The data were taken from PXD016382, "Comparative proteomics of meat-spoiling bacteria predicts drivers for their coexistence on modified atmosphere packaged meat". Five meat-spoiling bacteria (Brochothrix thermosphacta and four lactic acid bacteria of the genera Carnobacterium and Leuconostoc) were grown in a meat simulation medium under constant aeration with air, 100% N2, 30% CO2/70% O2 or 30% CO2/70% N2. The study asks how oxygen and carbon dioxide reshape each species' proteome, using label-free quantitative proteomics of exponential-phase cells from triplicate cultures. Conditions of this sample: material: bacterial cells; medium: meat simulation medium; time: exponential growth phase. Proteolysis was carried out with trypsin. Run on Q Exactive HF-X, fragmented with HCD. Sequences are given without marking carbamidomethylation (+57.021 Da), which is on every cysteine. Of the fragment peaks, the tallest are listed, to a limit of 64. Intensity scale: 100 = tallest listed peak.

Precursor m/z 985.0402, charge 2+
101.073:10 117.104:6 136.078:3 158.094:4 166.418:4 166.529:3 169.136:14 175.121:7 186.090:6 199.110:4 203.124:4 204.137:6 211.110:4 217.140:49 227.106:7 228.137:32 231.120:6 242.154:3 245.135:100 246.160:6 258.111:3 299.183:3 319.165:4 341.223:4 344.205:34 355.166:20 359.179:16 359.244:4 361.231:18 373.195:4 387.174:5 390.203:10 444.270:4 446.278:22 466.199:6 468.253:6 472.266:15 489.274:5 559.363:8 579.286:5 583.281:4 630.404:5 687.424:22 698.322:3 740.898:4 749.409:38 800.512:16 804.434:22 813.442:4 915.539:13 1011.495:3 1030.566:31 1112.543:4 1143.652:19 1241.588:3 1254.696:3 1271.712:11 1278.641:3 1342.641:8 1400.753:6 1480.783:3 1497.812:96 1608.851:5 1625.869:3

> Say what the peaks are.
245.135 -> b2; 1497.812 -> y14; 217.140 -> a2; 749.409 -> y14 2+; 344.205 -> b3; 228.137 -> int VQ; 1030.566 -> y10; 804.434 -> y15-H2O 2+; 687.424 -> y7; 446.278 -> y4; 355.166 -> int QPE; 1143.652 -> y11; 800.512 -> y8; 359.179 -> int MVQ; 472.266 -> b4; 915.539 -> y9; 1271.712 -> y12; 101.073 -> imm Q; 559.363 -> y5; 227.106 -> int PE; 175.121 -> y1; 468.253 -> int PEQI; 231.120 -> int MV; 1400.753 -> y13; 246.160 -> y2; 630.404 -> y6; 1608.851 -> y15-NH3; 359.244 -> y3; 583.281 -> int PEQID; 740.898 -> y14-NH3 2+; 444.270 -> a4; 199.110 -> int PE-CO; 813.442 -> y15 2+; 158.094 -> y1-NH3; 203.124 -> int MV-CO; 1254.696 -> y12-NH3; 242.154 -> int QI; 1625.869 -> y15; 258.111 -> int EQ; 1480.783 -> y14-NH3

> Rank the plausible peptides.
{"IMVQPEQIDDLGAISLAR": "very strong"}

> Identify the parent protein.
Ribonuclease Y (rny, A0AAW8RCZ2, Carnobacterium divergens), residues 471 to 488.

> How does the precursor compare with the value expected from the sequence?
Calc. m/z 985.0248, error +15.7 ppm.